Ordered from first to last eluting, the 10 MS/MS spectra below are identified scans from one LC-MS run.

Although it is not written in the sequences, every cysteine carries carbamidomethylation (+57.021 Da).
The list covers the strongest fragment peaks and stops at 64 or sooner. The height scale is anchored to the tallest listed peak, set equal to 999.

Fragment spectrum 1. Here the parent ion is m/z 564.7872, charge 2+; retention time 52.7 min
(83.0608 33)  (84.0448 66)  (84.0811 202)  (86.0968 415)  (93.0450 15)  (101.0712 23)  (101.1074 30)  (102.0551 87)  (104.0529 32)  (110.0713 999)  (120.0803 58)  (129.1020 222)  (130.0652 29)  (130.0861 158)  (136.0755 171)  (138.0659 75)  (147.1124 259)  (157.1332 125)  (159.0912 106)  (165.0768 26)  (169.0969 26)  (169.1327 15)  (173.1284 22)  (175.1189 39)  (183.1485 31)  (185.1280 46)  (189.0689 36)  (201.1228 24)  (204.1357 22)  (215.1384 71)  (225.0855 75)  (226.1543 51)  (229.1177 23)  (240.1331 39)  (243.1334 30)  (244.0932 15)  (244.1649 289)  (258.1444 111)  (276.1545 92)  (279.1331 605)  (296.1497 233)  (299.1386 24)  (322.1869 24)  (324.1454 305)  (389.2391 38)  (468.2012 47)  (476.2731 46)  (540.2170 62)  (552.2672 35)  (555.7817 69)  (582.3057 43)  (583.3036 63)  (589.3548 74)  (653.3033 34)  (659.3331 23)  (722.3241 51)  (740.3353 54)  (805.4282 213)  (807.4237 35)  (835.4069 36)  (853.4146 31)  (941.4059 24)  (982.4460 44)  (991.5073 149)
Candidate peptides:
1. HWTDLSLEK (near certain)
Error: -1.1 ppm
Source protein: Zinc finger protein 644 (ZNF644, Q9H582)
Species: Homo sapiens
Order not shown by the fragments: T3-D4
Assignments: imm(H) at 110.0713, imm(L/I) at 86.0968, b2 at 324.1454, y1 at 147.1124, a2 at 296.1497, y1-H2O at 129.1020, y7 at 805.4282, imm(K-NH3) at 84.0811, y1-NH3 at 130.0861, y8 at 991.5073, y2-H2O at 258.1444, imm(W) at 159.0912, y2 at 276.1545, imm(E) at 102.0551, y5 at 589.3548, LE-CO internal at 215.1384, p-H2O²⁺ at 555.7817, imm(E-H2O) at 84.0448, b4 at 540.2170, b6 at 740.3353, b6-H2O at 722.3241, y4 at 476.2731, y3 at 389.2391, b7-H2O at 835.4069, b5 at 653.3033, b7 at 853.4146, LE internal at 243.1334, imm(K) at 101.1074, LS internal at 201.1228, DL internal at 229.1177, LS-CO internal at 173.1284

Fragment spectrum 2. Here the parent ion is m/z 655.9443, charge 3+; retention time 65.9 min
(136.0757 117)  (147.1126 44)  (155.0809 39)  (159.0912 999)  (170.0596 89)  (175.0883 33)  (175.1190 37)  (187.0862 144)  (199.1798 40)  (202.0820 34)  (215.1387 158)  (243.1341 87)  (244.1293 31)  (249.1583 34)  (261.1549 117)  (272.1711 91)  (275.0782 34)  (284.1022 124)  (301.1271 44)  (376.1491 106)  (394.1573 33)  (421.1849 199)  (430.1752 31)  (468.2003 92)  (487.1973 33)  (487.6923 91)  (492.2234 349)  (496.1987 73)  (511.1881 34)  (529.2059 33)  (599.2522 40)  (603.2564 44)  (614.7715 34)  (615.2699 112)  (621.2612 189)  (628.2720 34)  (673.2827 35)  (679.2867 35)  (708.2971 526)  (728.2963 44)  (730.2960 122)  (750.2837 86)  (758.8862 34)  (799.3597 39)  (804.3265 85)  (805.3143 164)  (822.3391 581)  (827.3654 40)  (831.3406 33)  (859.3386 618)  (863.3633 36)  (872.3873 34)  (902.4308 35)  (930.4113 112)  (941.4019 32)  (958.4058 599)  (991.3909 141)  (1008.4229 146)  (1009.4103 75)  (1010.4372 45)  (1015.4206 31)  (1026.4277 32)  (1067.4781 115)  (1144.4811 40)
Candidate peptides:
1. MAQHFDEVWNSEACNK (near certain)
Error: -1.8 ppm
Source protein: ATP-dependent DNA helicase Q1 (RECQL, P46063)
Species: Homo sapiens
Order not shown by the fragments: M1-H4
Assignments: imm(W) at 159.0912, b7 at 859.3386, b8 at 958.4058, y7 at 822.3391, y6 at 708.2971, y4 at 492.2234, y3 at 421.1849, y5 at 621.2612, y7-NH3 at 805.3143, y8 at 1008.4229, y8-NH3 at 991.3909, b6 at 730.2960, y2 at 261.1549, a8 at 930.4113, b5 at 615.2699, b4 at 468.2003, y7-H2O at 804.3265, y8-NH3²⁺ at 496.1987, WN internal at 301.1271, y1 at 147.1126, y5-H2O at 603.2564, b9 at 1144.4811, b11²⁺ at 673.2827, CN internal at 275.0782, NS internal at 202.0820, a2 at 175.0883, a7 at 831.3406, HFDE internal at 529.2059, y2-NH3 at 244.1293, b7²⁺ at 430.1752

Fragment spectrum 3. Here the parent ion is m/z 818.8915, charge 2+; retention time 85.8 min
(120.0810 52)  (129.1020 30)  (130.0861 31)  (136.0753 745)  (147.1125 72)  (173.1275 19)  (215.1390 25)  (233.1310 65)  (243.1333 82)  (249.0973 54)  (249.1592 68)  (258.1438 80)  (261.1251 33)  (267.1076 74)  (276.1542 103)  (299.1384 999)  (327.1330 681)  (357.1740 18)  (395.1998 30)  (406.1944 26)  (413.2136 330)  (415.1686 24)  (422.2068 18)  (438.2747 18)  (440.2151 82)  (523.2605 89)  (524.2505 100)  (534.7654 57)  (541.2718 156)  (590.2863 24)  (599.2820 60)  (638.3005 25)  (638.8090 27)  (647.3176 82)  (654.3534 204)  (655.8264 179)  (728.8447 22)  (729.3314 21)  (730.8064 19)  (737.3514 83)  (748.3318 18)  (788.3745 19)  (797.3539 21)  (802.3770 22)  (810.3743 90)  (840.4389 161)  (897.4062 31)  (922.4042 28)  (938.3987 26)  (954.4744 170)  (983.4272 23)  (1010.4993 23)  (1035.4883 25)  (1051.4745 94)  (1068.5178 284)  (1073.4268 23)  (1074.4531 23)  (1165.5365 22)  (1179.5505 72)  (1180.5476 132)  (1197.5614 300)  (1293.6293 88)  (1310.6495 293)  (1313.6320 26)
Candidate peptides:
1. YYLENNWLQHEK (near certain)
Error: +0.2 ppm
Source protein: Small ribosomal subunit protein mS29 (DAP3, P51398)
Species: Homo sapiens
Order not shown by the fragments: none
Assignments: a2 at 299.1384, imm(Y) at 136.0753, b2 at 327.1330, y3 at 413.2136, y9 at 1197.5614, y10 at 1310.6495, y8 at 1068.5178, y5 at 654.3534, y10²⁺ at 655.8264, y7 at 954.4744, y6 at 840.4389, y4 at 541.2718, y9-NH3 at 1180.5476, y2 at 276.1542, y4-NH3 at 524.2505, p-NH3²⁺ at 810.3743, y4-H2O at 523.2605, y10-NH3 at 1293.6293, y11²⁺ at 737.3514, b3 at 440.2151, LE internal at 243.1333, y10-NH3²⁺ at 647.3176, y2-H2O at 258.1438, HE internal at 267.1076, y9-H2O at 1179.5505, y1 at 147.1125, y9²⁺ at 599.2820, y8²⁺ at 534.7654, HE-H2O internal at 249.0973, y1-NH3 at 130.0861, y1-H2O at 129.1020, y3-H2O at 395.1998, YLE internal at 406.1944, LE-CO internal at 215.1390, NNW internal at 415.1686, y9-H2O²⁺ at 590.2863, b7 at 983.4272, y11-NH3²⁺ at 728.8447, b6 at 797.3539, b3-H2O at 422.2068, LEN internal at 357.1740

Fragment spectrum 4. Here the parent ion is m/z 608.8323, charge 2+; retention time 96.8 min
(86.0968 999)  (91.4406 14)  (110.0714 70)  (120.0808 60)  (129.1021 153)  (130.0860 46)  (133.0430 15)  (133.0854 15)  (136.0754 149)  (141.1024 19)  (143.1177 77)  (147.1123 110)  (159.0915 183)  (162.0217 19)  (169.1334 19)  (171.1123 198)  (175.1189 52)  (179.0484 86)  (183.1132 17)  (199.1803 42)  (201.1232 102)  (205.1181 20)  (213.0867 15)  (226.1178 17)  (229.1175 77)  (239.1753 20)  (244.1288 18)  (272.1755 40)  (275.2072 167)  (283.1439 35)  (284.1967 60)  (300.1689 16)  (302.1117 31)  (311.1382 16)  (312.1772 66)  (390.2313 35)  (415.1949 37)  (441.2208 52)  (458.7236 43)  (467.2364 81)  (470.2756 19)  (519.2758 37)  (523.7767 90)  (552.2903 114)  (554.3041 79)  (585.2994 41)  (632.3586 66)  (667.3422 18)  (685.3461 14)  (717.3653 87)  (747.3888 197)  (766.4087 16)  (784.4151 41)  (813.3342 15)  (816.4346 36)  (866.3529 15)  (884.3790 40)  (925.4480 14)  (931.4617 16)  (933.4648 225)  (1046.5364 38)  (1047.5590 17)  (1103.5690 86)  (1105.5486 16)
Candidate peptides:
1. IGLWDLEDKK (near certain)
Error: +0.1 ppm
Source protein: WD repeat-containing protein 36 (WDR36, Q8NI36)
Species: Homo sapiens
Order not shown by the fragments: none
Assignments: imm(L/I) at 86.0968, y7 at 933.4648, b2 at 171.1123, y6 at 747.3888, imm(W) at 159.0915, y2 at 275.2072, y1-H2O at 129.1021, y9²⁺ at 552.2903, y1 at 147.1123, DL-CO internal at 201.1232, y8²⁺ at 523.7767, y9 at 1103.5690, y7²⁺ at 467.2364, a2 at 143.1177, DL internal at 229.1175, y5 at 632.3586, b3 at 284.1967, y1-NH3 at 130.0860, y7-NH3²⁺ at 458.7236, b5 at 585.2994, LW-CO internal at 272.1755, y4 at 519.2758, LWD internal at 415.1949, y3 at 390.2313, WD internal at 302.1117, b4 at 470.2756, DK internal at 244.1288, LW internal at 300.1689

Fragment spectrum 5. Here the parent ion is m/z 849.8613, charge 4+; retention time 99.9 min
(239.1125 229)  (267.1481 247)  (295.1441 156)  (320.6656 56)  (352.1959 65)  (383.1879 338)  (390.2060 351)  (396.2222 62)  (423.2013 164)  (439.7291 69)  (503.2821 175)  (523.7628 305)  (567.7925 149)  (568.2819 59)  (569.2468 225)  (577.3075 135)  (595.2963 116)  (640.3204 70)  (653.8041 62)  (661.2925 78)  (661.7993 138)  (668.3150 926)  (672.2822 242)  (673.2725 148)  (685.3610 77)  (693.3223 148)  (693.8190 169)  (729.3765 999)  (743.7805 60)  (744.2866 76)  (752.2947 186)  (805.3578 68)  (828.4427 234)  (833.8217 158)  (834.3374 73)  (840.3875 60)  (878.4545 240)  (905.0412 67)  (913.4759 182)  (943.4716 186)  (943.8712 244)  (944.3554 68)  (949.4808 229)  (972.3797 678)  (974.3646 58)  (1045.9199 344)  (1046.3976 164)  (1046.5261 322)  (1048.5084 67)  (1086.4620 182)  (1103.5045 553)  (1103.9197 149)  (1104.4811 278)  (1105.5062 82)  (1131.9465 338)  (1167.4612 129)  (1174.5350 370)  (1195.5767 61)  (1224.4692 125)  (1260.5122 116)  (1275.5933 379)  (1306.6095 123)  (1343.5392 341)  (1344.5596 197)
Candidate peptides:
1. THLGCVPIANAGDFGGYYCPCHGSHYDASGR (near certain)
Error: -3.9 ppm
Order not shown by the fragments: T1-H2, G4-C5, G12-D13, G16-Y17, P20-C21, H22-S24, H25-D27, A28-R31
Assignments: b6 at 668.3150, y17²⁺ at 972.3797, y4 at 390.2060, y18²⁺ at 1045.9199, y12 at 1343.5392, b7²⁺ at 383.1879, y20²⁺ at 1131.9465, b10-NH3 at 1046.5261, b10-NH3²⁺ at 523.7628, y16²⁺ at 943.8712, y12²⁺ at 672.2822, b8 at 878.4545, b2 at 239.1125, b9 at 949.4808, b5 at 569.2468, y13²⁺ at 752.2947, y10 at 1086.4620, y14²⁺ at 833.8217, b11²⁺ at 567.7925, y21²⁺ at 1167.4612, y22²⁺ at 1224.4692, b13 at 1306.6095, y13-NH3²⁺+i at 744.2866, a6 at 640.3204, b8²⁺ at 439.7291, y7 at 805.3578, b3 at 352.1959, PIAN internal at 396.2222, b13²⁺ at 653.8041, y13-NH3²⁺ at 743.7805

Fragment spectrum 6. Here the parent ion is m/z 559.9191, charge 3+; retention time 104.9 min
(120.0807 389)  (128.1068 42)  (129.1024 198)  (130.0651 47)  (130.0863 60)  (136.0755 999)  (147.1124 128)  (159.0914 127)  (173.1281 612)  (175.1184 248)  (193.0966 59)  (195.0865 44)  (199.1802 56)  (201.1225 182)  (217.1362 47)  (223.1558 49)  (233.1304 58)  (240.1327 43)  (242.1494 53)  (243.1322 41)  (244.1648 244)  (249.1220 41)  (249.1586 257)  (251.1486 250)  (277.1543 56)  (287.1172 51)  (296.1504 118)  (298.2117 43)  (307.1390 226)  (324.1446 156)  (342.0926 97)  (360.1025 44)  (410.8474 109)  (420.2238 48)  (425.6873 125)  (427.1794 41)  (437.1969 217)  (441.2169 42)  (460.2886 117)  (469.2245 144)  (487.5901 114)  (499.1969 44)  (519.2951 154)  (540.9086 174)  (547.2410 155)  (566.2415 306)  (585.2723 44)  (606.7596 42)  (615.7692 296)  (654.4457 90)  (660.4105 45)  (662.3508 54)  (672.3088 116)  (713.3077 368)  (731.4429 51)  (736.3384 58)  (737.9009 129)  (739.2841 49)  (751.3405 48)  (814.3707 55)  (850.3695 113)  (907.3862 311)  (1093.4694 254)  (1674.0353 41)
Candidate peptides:
1. GGGYLHWGHFEMMR (near certain)
Error: +0.9 ppm
Source protein: Large ribosomal subunit protein uL16m (MRPL16, Q9NX20)
Species: Homo sapiens
Order not shown by the fragments: G2-Y4
Assignments: imm(Y) at 136.0755, imm(F) at 120.0807, y5 at 713.3077, y7 at 907.3862, y4 at 566.2415, y9²⁺ at 615.7692, YL-CO internal at 249.1586, y8 at 1093.4694, LH internal at 251.1486, y1 at 175.1184, y3 at 437.1969, y13³⁺ at 540.9086, HW internal at 324.1446, y8²⁺ at 547.2410, imm(W) at 159.0914, y6²⁺ at 425.6873, HW-CO internal at 296.1504, y10²⁺ at 672.3088, y6 at 850.3695, YL internal at 277.1543, LH-CO internal at 223.1558, GH internal at 195.0865, b6 at 585.2723, y9-H2O²⁺ at 606.7596

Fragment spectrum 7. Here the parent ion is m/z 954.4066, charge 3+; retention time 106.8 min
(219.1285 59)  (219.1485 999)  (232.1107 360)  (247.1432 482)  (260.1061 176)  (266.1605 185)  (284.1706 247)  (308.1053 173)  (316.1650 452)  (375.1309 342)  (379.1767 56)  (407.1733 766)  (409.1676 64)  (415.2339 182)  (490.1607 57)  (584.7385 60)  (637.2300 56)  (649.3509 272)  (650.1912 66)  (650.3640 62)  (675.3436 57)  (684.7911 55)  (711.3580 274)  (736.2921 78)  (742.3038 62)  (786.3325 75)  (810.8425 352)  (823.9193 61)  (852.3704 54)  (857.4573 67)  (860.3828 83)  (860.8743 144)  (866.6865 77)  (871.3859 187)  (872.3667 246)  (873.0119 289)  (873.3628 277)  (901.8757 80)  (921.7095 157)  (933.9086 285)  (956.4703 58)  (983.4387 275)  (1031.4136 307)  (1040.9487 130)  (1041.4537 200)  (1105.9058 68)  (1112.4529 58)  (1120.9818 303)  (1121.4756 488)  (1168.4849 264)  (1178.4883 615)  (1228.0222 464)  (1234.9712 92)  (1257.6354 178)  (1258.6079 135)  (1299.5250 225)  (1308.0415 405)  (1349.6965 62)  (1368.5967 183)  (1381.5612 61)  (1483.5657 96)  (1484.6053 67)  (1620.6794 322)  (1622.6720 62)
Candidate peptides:
1. VFCVDCDVFVHDSLHCCPGCIHK (near certain)
Error: -1.1 ppm
Order not shown by the fragments: S13-L14, P18-I21, H22-K23
Assignments: a2 at 219.1485, b3 at 407.1733, y19²⁺ at 1178.4883, y18²⁺+i at 1121.4756, b2 at 247.1432, y20²⁺ at 1228.0222, y21²⁺ at 1308.0415, CV-CO internal at 232.1107, y13²⁺ at 810.8425, CVD internal at 375.1309, y13 at 1620.6794, y8 at 1031.4136, y18²⁺ at 1120.9818, y15²⁺ at 933.9086, y16²⁺ at 983.4387, y6 at 711.3580, y9 at 1168.4849, y2 at 284.1706, y21-NH3²⁺ at 1299.5250, y17²⁺+i at 1041.4537, y7 at 871.3859, y2-H2O at 266.1605, y11 at 1368.5967, CV internal at 260.1061, FC internal at 308.1053, y17²⁺ at 1040.9487, y14²⁺ at 860.3828, y12²⁺ at 742.3038, y22²⁺ at 1381.5612, y9²⁺ at 584.7385, y18-NH3²⁺ at 1112.4529, VDCD internal at 490.1607, a3 at 379.1767, y11²⁺ at 684.7911

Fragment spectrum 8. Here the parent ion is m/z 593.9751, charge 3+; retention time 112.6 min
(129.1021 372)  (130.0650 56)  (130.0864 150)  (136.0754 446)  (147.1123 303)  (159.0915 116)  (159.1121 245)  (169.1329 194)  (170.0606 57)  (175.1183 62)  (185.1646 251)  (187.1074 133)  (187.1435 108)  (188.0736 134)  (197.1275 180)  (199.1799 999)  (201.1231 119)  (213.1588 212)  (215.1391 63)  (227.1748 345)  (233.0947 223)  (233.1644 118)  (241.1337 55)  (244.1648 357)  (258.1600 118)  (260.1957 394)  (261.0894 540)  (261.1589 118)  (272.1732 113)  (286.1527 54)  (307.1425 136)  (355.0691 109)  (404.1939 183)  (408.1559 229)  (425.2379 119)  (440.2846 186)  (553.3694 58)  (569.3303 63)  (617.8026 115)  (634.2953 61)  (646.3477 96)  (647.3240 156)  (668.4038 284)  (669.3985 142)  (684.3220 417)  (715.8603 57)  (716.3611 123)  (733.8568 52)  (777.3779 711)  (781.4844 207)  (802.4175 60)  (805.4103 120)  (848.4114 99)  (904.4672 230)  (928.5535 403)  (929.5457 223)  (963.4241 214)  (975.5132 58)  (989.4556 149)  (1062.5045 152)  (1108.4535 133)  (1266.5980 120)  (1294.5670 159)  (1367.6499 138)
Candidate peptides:
1. IISVTGFVDSDRDDLK (near certain)
Error: -0.9 ppm
Source protein: PAX-interacting protein 1 (PAXIP1, Q6ZW49)
Species: Homo sapiens
Order not shown by the fragments: G6-F7, S10-D11, R12-D14
Assignments: a2 at 199.1799, y14²⁺ at 777.3779, y12²⁺ at 684.3220, y2 at 260.1957, y1-H2O at 129.1021, b2 at 227.1748, y1 at 147.1123, y8 at 963.4241, y9 at 1062.5045, y1-NH3 at 130.0864, y12 at 1367.6499, y11 at 1266.5980, y7 at 848.4114, y5 at 646.3477, y13²⁺ at 733.8568

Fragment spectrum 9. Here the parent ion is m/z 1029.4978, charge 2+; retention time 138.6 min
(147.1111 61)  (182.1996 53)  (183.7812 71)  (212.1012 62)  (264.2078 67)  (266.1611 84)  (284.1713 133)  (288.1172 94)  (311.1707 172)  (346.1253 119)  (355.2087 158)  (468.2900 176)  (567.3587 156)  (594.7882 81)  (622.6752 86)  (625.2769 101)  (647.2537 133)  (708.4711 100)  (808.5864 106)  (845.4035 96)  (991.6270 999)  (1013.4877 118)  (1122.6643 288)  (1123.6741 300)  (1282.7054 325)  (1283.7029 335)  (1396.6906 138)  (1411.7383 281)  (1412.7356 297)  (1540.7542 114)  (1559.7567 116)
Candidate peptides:
1. ATDETEECMPLTIVLAHK (near certain)
Error: +0.1 ppm
Source protein: S-adenosylmethionine synthase isoform type-2 (MAT2A, P31153)
Species: Homo sapiens
Order not shown by the fragments: A1-D3, E4-E6, P10-I13
Assignments: y9 at 991.6270, y11+i at 1283.7029, y11 at 1282.7054, y10+i at 1123.6741, y12+i at 1412.7356, y10 at 1122.6643, y12 at 1411.7383, y4 at 468.2900, y3 at 355.2087, y5 at 567.3587, y2 at 284.1713, b6 at 647.2537, TDE internal at 346.1253, b3 at 288.1172, y2-H2O at 266.1611, y1 at 147.1111

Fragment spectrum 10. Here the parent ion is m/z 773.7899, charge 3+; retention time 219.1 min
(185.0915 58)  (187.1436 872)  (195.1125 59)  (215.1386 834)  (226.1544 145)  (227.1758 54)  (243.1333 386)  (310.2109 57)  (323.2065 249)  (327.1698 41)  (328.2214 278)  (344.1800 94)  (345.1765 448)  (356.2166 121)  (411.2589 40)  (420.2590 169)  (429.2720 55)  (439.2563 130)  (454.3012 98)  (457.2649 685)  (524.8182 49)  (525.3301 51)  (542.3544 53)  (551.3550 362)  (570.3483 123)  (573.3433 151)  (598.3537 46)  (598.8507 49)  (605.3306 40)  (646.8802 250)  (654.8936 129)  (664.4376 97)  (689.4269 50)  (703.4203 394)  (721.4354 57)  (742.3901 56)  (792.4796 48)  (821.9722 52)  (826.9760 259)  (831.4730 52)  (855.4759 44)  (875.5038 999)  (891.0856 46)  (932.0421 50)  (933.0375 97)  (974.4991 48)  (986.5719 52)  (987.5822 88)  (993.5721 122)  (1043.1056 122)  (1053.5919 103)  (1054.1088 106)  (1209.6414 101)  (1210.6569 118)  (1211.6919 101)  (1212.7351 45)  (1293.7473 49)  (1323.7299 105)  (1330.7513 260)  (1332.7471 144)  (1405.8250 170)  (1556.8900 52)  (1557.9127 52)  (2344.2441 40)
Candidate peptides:
1. TLLEIPPPKPPAPLLHFLPSAA (very likely)
Error: +3.3 ppm
Source protein: Transcriptional repressor p66-beta (GATAD2B, Q8WXI9)
Species: Homo sapiens
Order not shown by the fragments: T1-L2, P7-K9, P10-L14, F17-L18, P19-A22
Assignments: y17²⁺ at 875.5038, a2 at 187.1436, b2 at 215.1386, b4 at 457.2649, y4 at 345.1765, LE internal at 243.1333, b3 at 328.2214, y13 at 1330.7513, y16²⁺ at 826.9760, PPK internal at 323.2065, PPPK internal at 420.2590, PK internal at 226.1544, b4-H2O at 439.2563, b5 at 570.3483, LLE internal at 356.2166, PP internal at 195.1125, PS internal at 185.0915, PLLHFL internal at 721.4354, b3-H2O at 310.2109, y7 at 742.3901, a4 at 429.2720, LL internal at 227.1758, a5 at 542.3544, y18²⁺ at 932.0421, y8 at 855.4759, y4-H2O at 327.1698, y6 at 605.3306

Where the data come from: The sample was prepared from Homo sapiens. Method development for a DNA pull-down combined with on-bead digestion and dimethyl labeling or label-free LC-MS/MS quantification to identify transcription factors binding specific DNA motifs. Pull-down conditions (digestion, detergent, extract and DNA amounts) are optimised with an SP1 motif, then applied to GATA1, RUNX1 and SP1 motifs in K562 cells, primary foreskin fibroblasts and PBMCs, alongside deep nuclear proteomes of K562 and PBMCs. Experimental condition: strain: K562; treatment: none (nuclear proteome); extract: nuclear extract, FASP digest; method: label-free, SAX fractionation; fraction: SAX pH 5. Fragmentation | HCD.